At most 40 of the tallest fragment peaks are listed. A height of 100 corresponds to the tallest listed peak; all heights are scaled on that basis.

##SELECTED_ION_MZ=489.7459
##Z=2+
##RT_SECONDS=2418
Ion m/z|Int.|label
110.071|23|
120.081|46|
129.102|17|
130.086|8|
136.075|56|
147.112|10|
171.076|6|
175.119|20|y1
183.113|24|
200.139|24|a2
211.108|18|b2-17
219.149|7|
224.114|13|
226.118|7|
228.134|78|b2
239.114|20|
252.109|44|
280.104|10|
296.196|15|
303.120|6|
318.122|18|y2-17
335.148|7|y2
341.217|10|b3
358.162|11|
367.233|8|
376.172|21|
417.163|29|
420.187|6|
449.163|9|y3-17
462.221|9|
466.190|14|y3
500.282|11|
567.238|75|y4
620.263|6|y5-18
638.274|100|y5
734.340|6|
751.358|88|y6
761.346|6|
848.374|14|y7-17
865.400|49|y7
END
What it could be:
#1 INLATMC(cam)R [0.99]
Elemental formula: C39H71N13O12S2
Calculated monoisotopic mass: 977.4787 Da
Matched intensity: 56%
Backbone bonds with an ion: 7 of 7
Precursor neutral mass: 977.477 Da

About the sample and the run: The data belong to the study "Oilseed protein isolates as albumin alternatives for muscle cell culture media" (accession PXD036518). The sample: organism: Glycine max; material: soybean protein isolate; extract: alkaline extraction, acid precipitation, soluble at pH 7.2, ultrafiltration 3 kDa. Cleaved with trypsin. Fragment spectra were generated by HCD and measured on Orbitrap Exploris 480.